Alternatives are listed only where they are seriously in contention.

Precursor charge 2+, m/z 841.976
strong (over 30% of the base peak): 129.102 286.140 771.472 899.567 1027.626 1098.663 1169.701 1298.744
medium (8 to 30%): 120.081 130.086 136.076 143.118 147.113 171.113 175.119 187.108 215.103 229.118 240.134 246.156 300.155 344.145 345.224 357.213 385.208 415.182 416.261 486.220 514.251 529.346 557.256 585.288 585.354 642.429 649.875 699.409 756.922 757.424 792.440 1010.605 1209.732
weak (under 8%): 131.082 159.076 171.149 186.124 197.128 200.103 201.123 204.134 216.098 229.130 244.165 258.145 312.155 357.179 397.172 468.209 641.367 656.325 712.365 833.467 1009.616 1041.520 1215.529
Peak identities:
- 175.12: y1 +R
- 246.16: y2 +A
- 345.22: y3 +V
- 416.26: y4 +A
- 529.35: y5 +L
- 642.43: y6 +I
- 771.47: y7 +E
- 899.57: y8 +K
- 1027.63: y9 +Q
- 1098.66: y10 +A
- 1169.70: y11 +A
- 585.35: y11^2
- 1298.74: y12 +E
- 649.88: y12^2
- 699.41: y13^2 +V
- 756.92: y14^2 +D
- 792.44: y15^2 +A
- 171.11: b2 +VA
- 286.14: b3 +D
- 385.21: b4 +V
- 514.25: b5 +E
- 585.29: b6 +A
- 656.33: b7 +A
- 1041.52: b10 +QKE
- 229.13: y2-NH3
- 1009.62: y9-H2O
- 1010.61: y9-NH3
- 641.37: y12-NH3^2
- 143.12: a2
- 258.15: a3
- 357.21: a4
- 833.47: p-NH3^2
- 187.11: internal DV-CO
- 200.10: internal AQ
- 201.12: internal VE-CO
- 215.10: internal DV
- 229.12: internal VE
- 300.16: internal VEA
- 344.15: internal DVE
- 415.18: internal ADVE
- 757.42: y14^2+i
Best hit: VADVEAAQKEILAVAR (0.99)
Molecular formula: C73H127N21O24 | Calculated monoisotopic mass: 1681.9363 Da | Cleavages seen: 15 of 15 | Protein's organism: Aliivibrio salmonicida | Observed mass: 1681.937 Da

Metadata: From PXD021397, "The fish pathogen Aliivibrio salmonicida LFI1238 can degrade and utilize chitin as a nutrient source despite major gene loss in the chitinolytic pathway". Organism: Aliivibrio salmonicida LFI1238. The sample: strain: LFI1238; medium: minimal medium with 1% beta-chitin as sole carbon source; time: mid-exponential phase. Enzyme used for proteolysis: trypsin. The spectra come from Q Exactive, and fragmentation was by HCD.